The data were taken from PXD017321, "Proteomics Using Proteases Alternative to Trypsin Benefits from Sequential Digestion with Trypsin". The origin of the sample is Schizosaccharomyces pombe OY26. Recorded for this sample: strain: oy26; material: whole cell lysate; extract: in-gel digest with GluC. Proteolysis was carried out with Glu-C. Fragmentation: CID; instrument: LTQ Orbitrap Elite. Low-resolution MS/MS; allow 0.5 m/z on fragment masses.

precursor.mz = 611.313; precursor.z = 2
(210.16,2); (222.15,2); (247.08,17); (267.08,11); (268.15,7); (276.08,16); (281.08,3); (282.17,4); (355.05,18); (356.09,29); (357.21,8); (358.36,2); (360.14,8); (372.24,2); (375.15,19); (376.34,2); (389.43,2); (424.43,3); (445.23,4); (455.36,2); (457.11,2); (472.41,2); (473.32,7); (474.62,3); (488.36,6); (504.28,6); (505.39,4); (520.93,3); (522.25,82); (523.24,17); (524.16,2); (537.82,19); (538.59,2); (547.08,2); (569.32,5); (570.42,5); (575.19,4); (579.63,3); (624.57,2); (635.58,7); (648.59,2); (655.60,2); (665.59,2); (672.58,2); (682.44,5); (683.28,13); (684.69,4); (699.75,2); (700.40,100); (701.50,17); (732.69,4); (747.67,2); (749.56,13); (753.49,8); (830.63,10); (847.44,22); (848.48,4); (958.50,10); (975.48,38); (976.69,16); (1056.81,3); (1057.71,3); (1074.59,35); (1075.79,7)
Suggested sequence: MLDINLFQVE
Confidence in the match: almost certain, 99%
Cleavages seen: 6 of 9
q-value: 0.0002
Source protein: Serine--tRNA ligase, cytoplasmic (SPAC29A4.15, O14018)
Taxon: Schizosaccharomyces pombe
Observed mass: 1220.611 Da
Order not shown by the fragments: M1-D3, N5-L6
Peaks accounted for: y2 at 247.08 | b3 at 360.14 | y3 at 375.15 | y3 isotope at 376.34 | a4 at 445.23 | b4-18 at 455.36 | b4 at 473.32 | y4-18 at 504.28 | y4 at 522.25 | y4 isotope at 523.24 | b5-18 at 569.32 | b6-18 at 682.44 | b6-17 at 683.28 | b6 at 700.40 | b6 isotope at 701.50 | y6 at 749.56 | b7 at 847.44 | b7 isotope at 848.48 | b8-17 at 958.50 | b8 at 975.48 | b9 at 1074.59